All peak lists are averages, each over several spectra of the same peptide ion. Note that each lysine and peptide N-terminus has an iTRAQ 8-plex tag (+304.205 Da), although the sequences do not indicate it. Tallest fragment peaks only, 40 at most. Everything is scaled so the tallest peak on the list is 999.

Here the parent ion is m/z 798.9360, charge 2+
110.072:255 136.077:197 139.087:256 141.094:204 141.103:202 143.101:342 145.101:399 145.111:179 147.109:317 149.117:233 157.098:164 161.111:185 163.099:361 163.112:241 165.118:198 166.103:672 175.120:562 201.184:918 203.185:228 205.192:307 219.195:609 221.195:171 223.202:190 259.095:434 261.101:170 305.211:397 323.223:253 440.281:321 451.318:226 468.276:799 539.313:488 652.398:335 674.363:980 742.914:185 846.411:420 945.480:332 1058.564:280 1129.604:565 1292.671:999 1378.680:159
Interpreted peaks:
175.120: y1 +R
674.363: y7
846.411: y9 +GD
945.480: y10 +V
1058.564: y11 +L
1129.604: y12 +A
468.276: b1 +Y
539.313: b2 +A
652.398: b3 +L
440.281: a1
136.077: imm Y
305.211: intact tag
First choice: YALVGDVGGTNAR
Match confidence: 0.99
Elemental formula: C62[13C]7H113N20[15N]O22; Cleavages seen: 6 of 12; Protein match: Glucokinase (glk, P0A6V8)

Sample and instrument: Sample: Escherichia coli. The fragmentation method was HCD.